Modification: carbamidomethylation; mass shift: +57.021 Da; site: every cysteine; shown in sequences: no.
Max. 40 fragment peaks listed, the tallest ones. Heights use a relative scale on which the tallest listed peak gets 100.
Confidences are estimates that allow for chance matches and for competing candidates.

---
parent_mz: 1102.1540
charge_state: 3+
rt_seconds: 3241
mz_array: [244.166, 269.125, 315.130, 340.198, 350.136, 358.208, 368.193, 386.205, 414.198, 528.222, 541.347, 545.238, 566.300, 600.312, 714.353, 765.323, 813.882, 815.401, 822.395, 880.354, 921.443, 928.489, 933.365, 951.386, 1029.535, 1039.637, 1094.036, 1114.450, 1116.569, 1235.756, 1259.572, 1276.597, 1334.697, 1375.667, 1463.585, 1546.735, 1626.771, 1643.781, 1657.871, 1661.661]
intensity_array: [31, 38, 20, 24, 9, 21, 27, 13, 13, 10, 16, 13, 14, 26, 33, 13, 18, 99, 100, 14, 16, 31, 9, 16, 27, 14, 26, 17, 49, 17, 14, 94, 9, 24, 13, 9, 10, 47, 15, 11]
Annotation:
244.166  y2
269.125  int PGN
315.130  b4
340.198  y3-H2O
350.136  int YDA
358.208  y3
368.193  int PGNV
386.205  a5
414.198  b5
528.222  int PGNVC
545.238  b6
600.312  y6
714.353  y7
765.323  b8
813.882  y16-NH3++
815.401  y8
822.395  y16++
880.354  b9
921.443  y18++
928.489  y9
951.386  b10
1029.535  y10
1114.450  b11
1116.569  y11
1259.572  y12-NH3
1276.597  y12
1375.667  y13
1463.585  b14
1546.735  y15
1643.781  y16
Ranked matches:
* AAGDVMGYDAYFSDPTPGNVCSTITNGGQNPK | 0.99
Formula: C140H210N38O51S2 | Theoretical neutral mass: 3303.4449 Da | Taxon: Frankia alni | Precursor neutral mass: 3303.440 Da

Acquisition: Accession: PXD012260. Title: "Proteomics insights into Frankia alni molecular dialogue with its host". Species sampled: Frankia alni ACN14a. Experimental condition: strain: ACN14a. Peptides were produced with trypsin as the protease. What were the spectra measured on? Q Exactive.